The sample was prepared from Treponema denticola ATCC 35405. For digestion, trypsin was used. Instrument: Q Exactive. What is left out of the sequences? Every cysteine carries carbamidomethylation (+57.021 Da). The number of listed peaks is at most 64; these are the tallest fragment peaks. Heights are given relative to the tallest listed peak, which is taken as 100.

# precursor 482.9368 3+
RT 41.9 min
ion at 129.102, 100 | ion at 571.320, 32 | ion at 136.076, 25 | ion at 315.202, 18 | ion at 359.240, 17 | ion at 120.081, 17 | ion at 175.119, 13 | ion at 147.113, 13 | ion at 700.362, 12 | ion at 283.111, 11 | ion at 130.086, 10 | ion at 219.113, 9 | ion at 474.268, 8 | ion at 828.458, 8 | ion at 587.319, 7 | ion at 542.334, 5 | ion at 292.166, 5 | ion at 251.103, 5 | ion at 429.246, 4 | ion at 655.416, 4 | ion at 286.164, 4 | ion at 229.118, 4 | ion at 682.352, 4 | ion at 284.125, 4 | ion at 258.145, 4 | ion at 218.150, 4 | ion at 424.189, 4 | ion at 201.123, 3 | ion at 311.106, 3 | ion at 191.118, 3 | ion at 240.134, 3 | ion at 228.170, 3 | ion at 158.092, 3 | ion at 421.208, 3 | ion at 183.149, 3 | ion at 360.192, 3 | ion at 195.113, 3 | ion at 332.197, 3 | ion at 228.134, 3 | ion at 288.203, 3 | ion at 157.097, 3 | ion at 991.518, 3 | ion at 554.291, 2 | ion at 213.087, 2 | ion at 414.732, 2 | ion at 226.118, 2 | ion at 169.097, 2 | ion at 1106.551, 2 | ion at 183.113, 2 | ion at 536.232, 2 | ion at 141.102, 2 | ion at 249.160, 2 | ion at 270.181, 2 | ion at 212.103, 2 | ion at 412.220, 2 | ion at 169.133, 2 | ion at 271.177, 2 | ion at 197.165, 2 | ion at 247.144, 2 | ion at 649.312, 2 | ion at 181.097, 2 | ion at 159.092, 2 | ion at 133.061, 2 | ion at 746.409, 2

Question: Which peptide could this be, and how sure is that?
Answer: VKIDYKEPDALR - 99%

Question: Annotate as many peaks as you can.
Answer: 136.076 immonium Y | 158.092 y1-NH3 | 175.119 y1 | 228.170 b2 | 271.177 y2-NH3 | 284.125 int. PDA | 286.164 y5^2+ | 288.203 y2 | 359.240 y3 | 414.732 y7^2+ | 421.208 int. YKE | 474.268 y4 | 536.232 int. DYKE | 554.291 y5-NH3 | 571.320 y5 | 682.352 y6-H2O | 700.362 y6 | 828.458 y7 | 991.518 y8 | 1106.551 y9